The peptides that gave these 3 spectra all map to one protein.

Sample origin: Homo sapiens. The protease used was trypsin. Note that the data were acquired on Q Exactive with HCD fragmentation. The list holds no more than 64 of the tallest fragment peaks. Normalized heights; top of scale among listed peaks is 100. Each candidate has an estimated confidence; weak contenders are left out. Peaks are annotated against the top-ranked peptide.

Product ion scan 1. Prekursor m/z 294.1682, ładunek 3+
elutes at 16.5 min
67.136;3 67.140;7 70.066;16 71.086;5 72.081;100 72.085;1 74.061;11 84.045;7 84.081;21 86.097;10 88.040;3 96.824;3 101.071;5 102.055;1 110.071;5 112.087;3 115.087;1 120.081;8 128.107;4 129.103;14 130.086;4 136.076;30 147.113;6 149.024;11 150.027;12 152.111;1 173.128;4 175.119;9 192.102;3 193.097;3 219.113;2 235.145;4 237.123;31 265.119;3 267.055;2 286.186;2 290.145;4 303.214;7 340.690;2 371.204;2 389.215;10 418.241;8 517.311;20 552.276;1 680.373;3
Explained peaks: [(147.113, "y1"), (74.061, "y1++"), (303.214, "y2"), (152.111, "y2++"), (418.241, "y3"), (517.311, "y4"), (680.373, "y5"), (340.690, "y5++"), (129.103, "y1-H2O"), (130.086, "y1-NH3"), (286.186, "y2-NH3"), (173.128, "a2"), (237.123, "TY-CO internal"), (265.119, "TY internal"), (371.204, "VDR internal"), (72.081, "imm(V)"), (84.081, "imm(K-NH3)"), (88.040, "imm(D)"), (112.087, "imm(R-NH3)"), (136.076, "imm(Y)")]
Putative peptide: VTYVDRK (0.99)

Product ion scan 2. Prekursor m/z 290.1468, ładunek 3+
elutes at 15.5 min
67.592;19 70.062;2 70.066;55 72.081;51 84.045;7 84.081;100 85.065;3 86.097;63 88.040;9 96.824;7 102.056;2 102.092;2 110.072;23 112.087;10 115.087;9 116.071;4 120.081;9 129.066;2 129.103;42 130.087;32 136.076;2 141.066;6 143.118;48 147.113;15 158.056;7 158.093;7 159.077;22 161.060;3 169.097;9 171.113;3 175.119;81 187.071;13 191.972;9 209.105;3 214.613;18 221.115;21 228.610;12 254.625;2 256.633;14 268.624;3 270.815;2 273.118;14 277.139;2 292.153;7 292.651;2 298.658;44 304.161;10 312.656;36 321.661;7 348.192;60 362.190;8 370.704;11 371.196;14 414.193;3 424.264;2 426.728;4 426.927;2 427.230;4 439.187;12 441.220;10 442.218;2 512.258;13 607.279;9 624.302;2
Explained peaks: [(175.119, "y1"), (304.161, "y2"), (441.220, "y3"), (221.115, "y3++"), (512.258, "y4"), (256.633, "y4++"), (292.153, "y5++"), (171.113, "b2"), (158.093, "y1-NH3"), (143.118, "a2"), (371.196, "LDAA internal"), (84.045, "imm(E-H2O)"), (86.097, "imm(L/I)"), (88.040, "imm(D)"), (102.056, "imm(E)"), (110.072, "imm(H)"), (112.087, "imm(R-NH3)")]
Putative peptide: GLDAAHER (0.99)

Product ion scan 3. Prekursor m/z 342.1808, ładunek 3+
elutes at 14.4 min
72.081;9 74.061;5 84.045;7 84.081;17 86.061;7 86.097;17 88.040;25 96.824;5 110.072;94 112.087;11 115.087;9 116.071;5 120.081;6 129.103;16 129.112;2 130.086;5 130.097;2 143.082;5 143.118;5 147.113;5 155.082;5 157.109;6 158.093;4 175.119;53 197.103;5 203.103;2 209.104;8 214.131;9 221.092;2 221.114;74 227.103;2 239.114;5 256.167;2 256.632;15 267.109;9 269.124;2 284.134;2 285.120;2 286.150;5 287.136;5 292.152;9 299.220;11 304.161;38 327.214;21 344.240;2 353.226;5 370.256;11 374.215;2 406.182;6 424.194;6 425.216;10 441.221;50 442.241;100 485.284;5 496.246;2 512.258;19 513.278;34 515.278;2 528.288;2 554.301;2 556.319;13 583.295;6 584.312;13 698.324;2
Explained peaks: [(175.119, "y1"), (304.161, "y2"), (441.221, "y3"), (221.114, "y3++"), (512.258, "y4"), (256.632, "y4++"), (583.295, "y5"), (292.152, "y5++"), (698.324, "y6"), (214.131, "b2"), (327.214, "b3"), (442.241, "b4"), (513.278, "b5"), (584.312, "b6"), (157.109, "y1-H2O"), (158.093, "y1-NH3"), (286.150, "y2-H2O"), (287.136, "y2-NH3"), (424.194, "y3-NH3"), (197.103, "b2-NH3"), (425.216, "b4-NH3"), (129.112, "a1"), (299.220, "a3"), (485.284, "a5"), (556.319, "a6"), (115.087, "AA-CO internal"), (143.082, "AA internal"), (209.104, "AH internal"), (239.114, "HE-CO internal"), (267.109, "HE internal"), (84.045, "imm(E-H2O)"), (86.097, "imm(L/I)"), (88.040, "imm(D)"), (110.072, "imm(H)"), (112.087, "imm(R-NH3)")]
Putative peptide: RGLDAAHER (0.99)

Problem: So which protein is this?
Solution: Synemin (SYNM, O15061).